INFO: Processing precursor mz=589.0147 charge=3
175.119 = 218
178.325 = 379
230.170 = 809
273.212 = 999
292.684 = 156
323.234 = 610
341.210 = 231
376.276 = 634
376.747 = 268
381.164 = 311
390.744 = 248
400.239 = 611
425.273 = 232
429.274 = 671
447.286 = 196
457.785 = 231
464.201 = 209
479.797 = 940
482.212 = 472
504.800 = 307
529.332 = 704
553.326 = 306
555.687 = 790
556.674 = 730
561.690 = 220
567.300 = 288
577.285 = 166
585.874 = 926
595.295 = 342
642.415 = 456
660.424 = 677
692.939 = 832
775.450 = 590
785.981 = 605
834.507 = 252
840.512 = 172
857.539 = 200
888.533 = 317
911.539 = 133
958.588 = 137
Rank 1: (tmt)-C(triox)TLLVTPDLK(tmt)R
ID confidence: strong, 90%
Modifications: a TMT 6/10/11-plex tag on the N-terminus, trioxidation on C1 and a TMT 6/10/11-plex tag on K10 | Elemental formula: C71[13C]8H139N17[15N]2O23S | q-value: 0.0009 | Protein: Myomesin 2 (Myom2, Q14BI5) | Protein's organism: Mus musculus
Labelled peaks:
mz,ion
175.119,y1
323.234,y3++
857.539,y5
429.274,y5++
958.588,y6
479.797,y6++
529.332,y7++
585.874,y8++
642.415,y9++
692.939,y10++
381.164,b1
482.212,b2
595.295,b3
840.512,y5-NH3
464.201,b2-H2O
577.285,b3-H2O
567.300,a3
230.170,tag ion

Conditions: The sample is from Mus musculus. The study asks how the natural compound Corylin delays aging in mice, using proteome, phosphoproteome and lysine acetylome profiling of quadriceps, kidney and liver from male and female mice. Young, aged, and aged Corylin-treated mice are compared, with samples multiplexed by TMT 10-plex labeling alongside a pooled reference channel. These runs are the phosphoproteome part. Conditions of this sample: strain: C57BL/6J; material: quadriceps muscle; extract: TiO2 phosphopeptide enrichment (acetyl-lysine flow-through); sex: male; mixed groups: young, aged, aged + Corylin, pooled reference. Cleaved with trypsin. Instrument | Orbitrap Fusion Lumos.